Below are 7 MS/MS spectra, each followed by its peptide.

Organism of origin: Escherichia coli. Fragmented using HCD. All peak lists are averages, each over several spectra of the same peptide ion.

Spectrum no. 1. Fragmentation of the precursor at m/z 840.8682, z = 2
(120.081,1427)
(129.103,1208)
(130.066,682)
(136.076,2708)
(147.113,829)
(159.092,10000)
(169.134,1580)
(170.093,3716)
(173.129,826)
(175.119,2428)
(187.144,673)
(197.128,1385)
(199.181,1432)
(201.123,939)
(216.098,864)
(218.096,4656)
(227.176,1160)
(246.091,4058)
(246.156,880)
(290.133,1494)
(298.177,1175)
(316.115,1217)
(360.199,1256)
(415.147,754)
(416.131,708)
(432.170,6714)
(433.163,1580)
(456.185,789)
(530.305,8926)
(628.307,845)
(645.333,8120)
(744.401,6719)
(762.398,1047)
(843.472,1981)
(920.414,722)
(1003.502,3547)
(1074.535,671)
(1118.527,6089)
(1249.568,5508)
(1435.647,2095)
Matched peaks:
- 175.119: y1 +R
- 246.156: y2 +A
- 360.199: y3 +N
- 530.305: y5 +GI
- 645.333: y6 +N(+0.98)
- 744.401: y7 +V
- 843.472: y8 +V
- 1003.502: y9 +C(+57.02)
- 1118.527: y10 +D
- 1249.568: y11 +M
- 1435.647: y12 +W
- 246.091: b2 +NM
- 432.170: b3 +W
- 628.307: y6-NH3
- 415.147: b3-NH3
- 218.096: a2
- 159.092: imm(W)
Plausible peptides:
1. NMWMDC(+57.02)VVN(+0.98)GINAR: 0.99
Calculated mass: 1679.7218 Da
Protein's organism: Escherichia coli

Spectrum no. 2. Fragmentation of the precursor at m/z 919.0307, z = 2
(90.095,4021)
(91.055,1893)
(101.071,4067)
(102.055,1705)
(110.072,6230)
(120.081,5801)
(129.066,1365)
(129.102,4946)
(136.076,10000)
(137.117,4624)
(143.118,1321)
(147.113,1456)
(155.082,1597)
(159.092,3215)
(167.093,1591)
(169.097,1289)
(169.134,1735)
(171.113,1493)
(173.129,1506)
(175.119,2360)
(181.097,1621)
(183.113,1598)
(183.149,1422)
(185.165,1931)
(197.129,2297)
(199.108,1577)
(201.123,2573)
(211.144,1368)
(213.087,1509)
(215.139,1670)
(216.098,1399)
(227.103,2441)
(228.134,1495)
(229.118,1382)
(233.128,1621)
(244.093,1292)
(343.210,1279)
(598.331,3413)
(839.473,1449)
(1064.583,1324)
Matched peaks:
- 147.113: y1 +K
- 228.134: b2 +NI
- 598.331: b5 +RVN(+0.98)
- 839.473: b8 +GIA
- 1064.583: b11 +PGA
- 129.102: y1-H2O
Plausible peptides:
1. NIRVN(+0.98)GIAPGAILTDALK: 0.85
2. N(+0.98)IRVNGIAPGAILTDALK: 0.05
Positional isomers that this scan does not fully resolve.
Calculated mass: 1836.0469 Da
Protein's organism: Escherichia coli

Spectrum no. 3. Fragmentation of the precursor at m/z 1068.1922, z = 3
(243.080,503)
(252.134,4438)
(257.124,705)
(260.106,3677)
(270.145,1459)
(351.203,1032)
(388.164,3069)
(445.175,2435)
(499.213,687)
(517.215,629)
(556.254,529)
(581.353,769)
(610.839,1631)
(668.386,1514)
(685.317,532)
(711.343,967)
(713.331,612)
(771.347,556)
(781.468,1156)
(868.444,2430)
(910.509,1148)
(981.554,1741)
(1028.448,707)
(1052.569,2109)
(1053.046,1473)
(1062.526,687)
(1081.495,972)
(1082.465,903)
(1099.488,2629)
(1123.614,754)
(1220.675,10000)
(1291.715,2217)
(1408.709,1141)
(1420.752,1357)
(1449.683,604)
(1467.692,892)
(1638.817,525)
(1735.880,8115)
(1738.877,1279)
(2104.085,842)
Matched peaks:
- 581.353: y5
- 668.386: y6 +S
- 781.468: y7 +I
- 910.509: y8 +E
- 981.554: y9 +A
- 1123.614: y11 +AA
- 1220.675: y12 +P
- 610.839: y12^2
- 1291.715: y13 +A
- 1420.752: y14 +E
- 1638.817: y16 +SM
- 1735.880: y17 +P
- 868.444: y17^2
- 2104.085: y21
- 260.106: b2 +MQ
- 388.164: b3 +Q
- 556.254: b5 +PA
- 771.347: b7 +QS
- 1028.448: b10 +N(+0.98)AA
- 1099.488: b11 +A
- 1467.692: b15
- 243.080: b2-NH3
- 1082.465: b11-NH3
- 1449.683: b15-H2O
- 1062.526: precursor-NH3^3
- 252.134: internal PAT-H2O
- 257.124: internal QQ
- 270.145: internal PAT
- 445.175: internal PSME
- 499.213: internal PAQSN(+0.98)
Plausible peptides:
1. MQQPAQSN(+0.98)AAAPATVPSMEAPAAAEISGHIVR: 0.99
Calculated mass: 3201.5547 Da
Protein's organism: Escherichia coli

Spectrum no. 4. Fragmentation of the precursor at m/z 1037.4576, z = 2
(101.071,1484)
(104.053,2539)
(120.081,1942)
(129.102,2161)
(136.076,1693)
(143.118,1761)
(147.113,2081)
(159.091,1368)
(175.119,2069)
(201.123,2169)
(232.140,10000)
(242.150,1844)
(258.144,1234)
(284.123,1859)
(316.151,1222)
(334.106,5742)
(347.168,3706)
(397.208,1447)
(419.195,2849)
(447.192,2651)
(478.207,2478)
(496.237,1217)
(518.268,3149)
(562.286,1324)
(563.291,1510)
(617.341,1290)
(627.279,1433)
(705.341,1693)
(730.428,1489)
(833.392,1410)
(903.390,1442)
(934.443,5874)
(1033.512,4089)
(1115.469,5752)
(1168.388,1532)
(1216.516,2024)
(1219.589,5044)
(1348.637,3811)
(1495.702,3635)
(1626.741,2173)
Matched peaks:
- 175.119: y1 +R
- 232.140: y2 +G
- 347.168: y3 +N(+0.98)
- 478.207: y4 +M
- 334.106: b3 +MSD
- 447.192: b4 +I
- 419.195: a4
- 316.151: internal SDI
- 101.071: imm(Q)
- 104.053: imm(M)
- 120.081: imm(F)
- 159.091: imm(W)
Plausible peptides:
1. MSDIMFEWVTQN(+0.98)IMN(+0.98)GR: 0.85
2. none of these: 0.15
Calculated mass: 2072.9006 Da
Protein's organism: Escherichia coli

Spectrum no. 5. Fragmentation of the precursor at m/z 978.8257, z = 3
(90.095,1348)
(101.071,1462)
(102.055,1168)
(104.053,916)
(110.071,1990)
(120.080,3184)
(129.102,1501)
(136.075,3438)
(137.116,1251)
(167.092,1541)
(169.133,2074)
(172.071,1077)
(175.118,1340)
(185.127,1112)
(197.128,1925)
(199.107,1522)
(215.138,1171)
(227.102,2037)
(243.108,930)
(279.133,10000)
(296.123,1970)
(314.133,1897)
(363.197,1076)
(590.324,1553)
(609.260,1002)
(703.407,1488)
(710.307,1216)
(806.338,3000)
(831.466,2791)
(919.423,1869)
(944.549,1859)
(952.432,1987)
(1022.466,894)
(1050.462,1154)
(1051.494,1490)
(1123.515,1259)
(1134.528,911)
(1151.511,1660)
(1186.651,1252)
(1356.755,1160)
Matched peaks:
- 175.118: y1 +R
- 363.197: y3 +TS
- 590.324: y5 +NL
- 703.407: y6 +L
- 831.466: y7 +Q
- 944.549: y8 +I
- 806.338: b6
- 919.423: b7 +I
- 1050.462: b8 +M
- 1151.511: b9 +T
- 1022.466: a8
- 1123.515: a9
- 296.123: internal PES-H2O
- 314.133: internal PES
- 101.071: imm(Q)
- 102.055: imm(E)
- 104.053: imm(M)
Plausible peptides:
1. NRENYEIMTPESIGLN(+0.98)QIQLNLTSR: 0.90
Calculated mass: 2933.4553 Da
Protein's organism: Escherichia coli

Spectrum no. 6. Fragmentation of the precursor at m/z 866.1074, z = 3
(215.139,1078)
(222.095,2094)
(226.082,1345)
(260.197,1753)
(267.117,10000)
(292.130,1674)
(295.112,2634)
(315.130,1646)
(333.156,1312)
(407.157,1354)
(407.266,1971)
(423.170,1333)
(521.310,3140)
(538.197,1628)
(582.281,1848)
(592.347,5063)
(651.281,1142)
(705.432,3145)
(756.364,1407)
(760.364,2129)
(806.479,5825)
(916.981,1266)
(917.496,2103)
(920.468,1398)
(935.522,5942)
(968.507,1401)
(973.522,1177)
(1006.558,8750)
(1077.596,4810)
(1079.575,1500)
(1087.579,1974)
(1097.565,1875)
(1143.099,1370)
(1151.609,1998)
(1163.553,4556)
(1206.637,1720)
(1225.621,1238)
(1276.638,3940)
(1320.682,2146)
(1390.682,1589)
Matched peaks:
- 260.197: y2 +LK
- 407.266: y3 +F
- 521.310: y4 +N
- 592.347: y5 +A
- 705.432: y6 +L
- 806.479: y7 +T
- 935.522: y8 +E
- 1006.558: y9 +A
- 1077.596: y10 +A
- 1206.637: y11 +E
- 1320.682: y12 +N
- 916.981: y16^2
- 973.522: y17^2 +I
- 1087.579: y19^2 +DL
- 1151.609: y20^2 +Q
- 295.112: b2 +MY
- 423.170: b3 +Q
- 538.197: b4 +D
- 651.281: b5 +L
- 920.468: b7 +IR
- 1163.553: b9 +NE
- 582.281: b9^2
- 1276.638: b10 +L
- 1390.682: b11 +N
- 760.364: b12^2 +E
- 1143.099: y20-NH3^2
- 267.117: a2
- 215.139: internal TL
- 292.130: internal YQ
- 315.130: internal NEA
- 333.156: internal ANF
- 407.157: internal YQD
- 917.496: y16^2 iso1
Plausible peptides:
1. MYQDLIRNELNEAAETLANFLK: 0.99
Calculated mass: 2595.3003 Da
Protein's organism: Escherichia coli

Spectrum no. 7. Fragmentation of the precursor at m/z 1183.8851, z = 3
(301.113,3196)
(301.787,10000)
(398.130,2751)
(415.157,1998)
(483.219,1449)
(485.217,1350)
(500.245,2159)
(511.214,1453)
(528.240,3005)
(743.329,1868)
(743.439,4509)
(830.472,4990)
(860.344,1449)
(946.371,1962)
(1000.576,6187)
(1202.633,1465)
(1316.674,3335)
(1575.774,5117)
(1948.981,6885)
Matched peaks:
- 743.439: y6
- 830.472: y7 +S
- 1000.576: y9 +GI
- 1202.633: y11 +SD
- 1316.674: y12 +N
- 1575.774: y14 +C(+57.02)V
- 1948.981: y17 +PYI
- 301.113: b3 +NDA
- 415.157: b5 +GG
- 528.240: b6 +L
- 743.329: b8 +QS
- 398.130: b5-NH3
- 511.214: b6-NH3
- 500.245: a6
- 485.217: internal PAC(+57.02)GV
Plausible peptides:
1. NDAGGLQSPAC(+57.02)GVVC(+57.02)DPYIC(+57.02)VNSDGISPELTRK: 0.90
Calculated mass: 3548.6334 Da
Protein's organism: Escherichia coli